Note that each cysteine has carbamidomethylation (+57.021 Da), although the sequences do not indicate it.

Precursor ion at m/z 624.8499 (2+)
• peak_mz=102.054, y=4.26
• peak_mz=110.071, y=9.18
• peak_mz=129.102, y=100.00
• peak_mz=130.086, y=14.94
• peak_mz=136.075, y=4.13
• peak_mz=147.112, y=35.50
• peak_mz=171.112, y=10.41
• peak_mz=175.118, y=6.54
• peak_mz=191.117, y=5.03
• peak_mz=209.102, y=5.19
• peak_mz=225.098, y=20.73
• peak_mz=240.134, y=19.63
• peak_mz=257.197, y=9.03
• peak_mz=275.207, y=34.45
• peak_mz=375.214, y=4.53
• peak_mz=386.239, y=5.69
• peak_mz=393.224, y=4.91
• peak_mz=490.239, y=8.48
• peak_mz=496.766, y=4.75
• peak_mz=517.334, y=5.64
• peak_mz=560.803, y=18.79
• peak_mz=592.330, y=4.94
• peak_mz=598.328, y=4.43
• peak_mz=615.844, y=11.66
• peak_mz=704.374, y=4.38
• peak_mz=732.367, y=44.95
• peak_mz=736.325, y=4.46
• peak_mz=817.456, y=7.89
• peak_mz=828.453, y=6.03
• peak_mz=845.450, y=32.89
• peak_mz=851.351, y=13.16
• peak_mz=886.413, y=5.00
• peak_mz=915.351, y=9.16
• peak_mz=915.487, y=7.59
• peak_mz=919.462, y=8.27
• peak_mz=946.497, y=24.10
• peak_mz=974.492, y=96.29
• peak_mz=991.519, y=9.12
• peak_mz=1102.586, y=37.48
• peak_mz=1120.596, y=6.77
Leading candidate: AFRDIELEKK (99%)
Monoisotopic mass: 1247.6874 Da; Share of listed intensity explained: 73%; Order taken from the database: A1-R3, I5-E6
Peak labels:
m/z 147.11: y1
m/z 275.21: y2
m/z 517.33: y4
m/z 375.21: b3
m/z 490.24: b4
m/z 732.37: b6
m/z 845.45: b7
m/z 974.49: b8
m/z 1102.59: b9
m/z 129.10: y1-18
m/z 130.09: y1-17
m/z 257.20: y2-18
m/z 386.24: y3-18
m/z 191.12: a2
m/z 704.37: a6
m/z 817.46: a7
m/z 946.50: a8
m/z 615.84: p-18^2+
m/z 102.05: immonium E

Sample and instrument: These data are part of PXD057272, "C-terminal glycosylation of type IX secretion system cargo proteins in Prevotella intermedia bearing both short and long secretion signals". Sample species: Prevotella intermedia ATCC 25611 = DSM 20706. Conditions of this sample: strain: ATCC 25611; medium: brain-heart infusion and tryptic soy broth with hemin, vitamin K and cysteine; time: 24 h growth. Digest: trypsin. Instrument = Orbitrap Fusion Lumos.